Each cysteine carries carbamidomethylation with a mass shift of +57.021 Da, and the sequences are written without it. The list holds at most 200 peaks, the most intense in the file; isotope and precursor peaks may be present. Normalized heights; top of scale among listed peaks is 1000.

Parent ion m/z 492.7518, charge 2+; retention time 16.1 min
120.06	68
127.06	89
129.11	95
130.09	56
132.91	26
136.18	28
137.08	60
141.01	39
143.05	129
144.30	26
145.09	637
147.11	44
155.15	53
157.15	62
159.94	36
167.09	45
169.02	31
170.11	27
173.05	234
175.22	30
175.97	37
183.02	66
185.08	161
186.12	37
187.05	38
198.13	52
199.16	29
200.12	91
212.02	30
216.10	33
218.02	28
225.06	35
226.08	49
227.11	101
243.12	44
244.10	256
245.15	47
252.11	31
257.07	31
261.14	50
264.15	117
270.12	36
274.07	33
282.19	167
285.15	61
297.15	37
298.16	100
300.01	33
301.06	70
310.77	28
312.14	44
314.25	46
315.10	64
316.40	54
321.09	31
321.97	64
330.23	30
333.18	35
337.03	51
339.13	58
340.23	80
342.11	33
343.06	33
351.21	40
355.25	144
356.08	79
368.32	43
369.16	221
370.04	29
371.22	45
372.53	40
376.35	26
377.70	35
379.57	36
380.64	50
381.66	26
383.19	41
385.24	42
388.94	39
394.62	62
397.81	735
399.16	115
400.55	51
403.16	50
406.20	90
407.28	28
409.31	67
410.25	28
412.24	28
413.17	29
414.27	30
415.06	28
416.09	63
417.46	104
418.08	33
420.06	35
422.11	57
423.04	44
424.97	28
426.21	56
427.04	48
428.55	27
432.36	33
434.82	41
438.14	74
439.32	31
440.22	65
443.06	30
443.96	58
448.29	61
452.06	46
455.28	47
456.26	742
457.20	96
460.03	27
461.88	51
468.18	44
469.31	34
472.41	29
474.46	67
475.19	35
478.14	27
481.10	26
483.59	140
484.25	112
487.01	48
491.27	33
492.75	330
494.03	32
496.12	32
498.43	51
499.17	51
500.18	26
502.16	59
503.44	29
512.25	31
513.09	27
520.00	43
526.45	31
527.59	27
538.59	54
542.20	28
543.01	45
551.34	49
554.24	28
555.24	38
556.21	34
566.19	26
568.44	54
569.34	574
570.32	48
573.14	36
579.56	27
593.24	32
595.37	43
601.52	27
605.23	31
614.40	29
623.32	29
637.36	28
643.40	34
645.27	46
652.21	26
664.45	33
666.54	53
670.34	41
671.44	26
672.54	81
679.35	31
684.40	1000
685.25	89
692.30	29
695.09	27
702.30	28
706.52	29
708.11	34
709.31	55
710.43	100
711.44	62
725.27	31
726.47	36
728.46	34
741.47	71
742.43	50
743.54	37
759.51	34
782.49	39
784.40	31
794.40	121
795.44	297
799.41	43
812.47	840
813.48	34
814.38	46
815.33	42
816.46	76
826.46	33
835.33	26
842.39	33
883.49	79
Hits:
1. TAQDLSSPR[+10.0083] (confidence 99%)
Modified residues: a heavy SILAC label on R9
Formula: C33[13C]6H67N9[15N]4O16
Theoretical neutral mass: 983.4911 Da
Error: -2.1 ppm
Matched intensity: 43%
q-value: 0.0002
Protein: Probable ATP-dependent RNA helicase DDX20 (DDX20, Q9UHI6)
Residues: 42-50
Residues the ladder does not order: none
Fragment matches:
a2	145.09
b2	173.05
y1	185.08
y2-H2O	264.15
y2	282.19
y3	369.16
y3 isotope	370.04
y7-H2O++	397.81
b4-NH3	399.16
y4	456.26
y4 isotope	457.20
p-H2O++	483.59
y5	569.34
y5 isotope	570.32
y6	684.40
y6 isotope	685.25
y7-H2O	794.40
y7-NH3	795.44
y7	812.47
y7 isotope	813.48
y8	883.49

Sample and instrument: The sample was sourced from Homo sapiens. SILAC-labelled HEK293 Flp-In T-REx cells, siRNA knockdown for 72 h, equal lysate amounts mixed, urea lysis, reduction/alkylation, tryptic in-solution digestion; Vanquish Neo UHPLC coupled to Orbitrap Ascend Tribrid. The sample: strain: HEK293 Flp-In T-REx; material: whole cell lysate; medium: SILAC DMEM high glucose with 10% dialyzed FBS; time: 72 h after siRNA transfection; silac mix: TRABD siRNA versus non-targeting siRNA. Enzyme used for proteolysis: trypsin. Instrument: Orbitrap Ascend; fragmentation: HCD. Fragment m/z values are accurate only to about 0.5.